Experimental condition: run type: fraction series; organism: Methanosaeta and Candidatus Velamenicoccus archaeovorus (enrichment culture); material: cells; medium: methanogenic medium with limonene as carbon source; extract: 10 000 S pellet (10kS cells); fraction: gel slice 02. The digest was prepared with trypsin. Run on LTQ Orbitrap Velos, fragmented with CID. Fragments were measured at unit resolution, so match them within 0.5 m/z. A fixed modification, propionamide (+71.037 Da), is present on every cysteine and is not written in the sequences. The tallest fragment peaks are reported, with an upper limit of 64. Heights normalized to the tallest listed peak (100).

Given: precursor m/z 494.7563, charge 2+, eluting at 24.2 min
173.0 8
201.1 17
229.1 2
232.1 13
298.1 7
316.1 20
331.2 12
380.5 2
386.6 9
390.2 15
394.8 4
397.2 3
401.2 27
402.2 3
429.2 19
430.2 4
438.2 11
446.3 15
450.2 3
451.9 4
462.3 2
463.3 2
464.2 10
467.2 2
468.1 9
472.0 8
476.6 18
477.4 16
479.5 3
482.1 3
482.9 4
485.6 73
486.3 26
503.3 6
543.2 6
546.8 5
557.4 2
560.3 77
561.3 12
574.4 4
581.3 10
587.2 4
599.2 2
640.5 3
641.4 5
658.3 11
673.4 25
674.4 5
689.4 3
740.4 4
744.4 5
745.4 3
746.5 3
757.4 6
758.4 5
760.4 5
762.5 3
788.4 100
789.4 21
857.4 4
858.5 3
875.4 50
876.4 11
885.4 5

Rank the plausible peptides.
ISDINDVGR - very high

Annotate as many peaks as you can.
232.1 y2
331.2 y3
446.3 y4
560.3 y5
673.4 y6
788.4 y7
394.8 y7^2
875.4 y8
438.2 y8^2
201.1 b2
316.1 b3
429.2 b4
658.3 b6
757.4 b7
857.4 y8-H2O
298.1 b3-H2O
740.4 b7-NH3
173.0 a2
485.6 p-H2O^2
430.2 b4 M+1
561.3 y5 M+1
674.4 y6 M+1
789.4 y7 M+1
876.4 y8 M+1

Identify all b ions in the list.
b2, b3, b4, b6 and b7.

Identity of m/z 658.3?
It is b6 at m/z 658.3: the first 6 residues (ISDIND), charge 1+.

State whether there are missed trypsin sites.
Zero missed sites.

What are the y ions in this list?
y2, y3, y4, y5, y6, y7 and y8.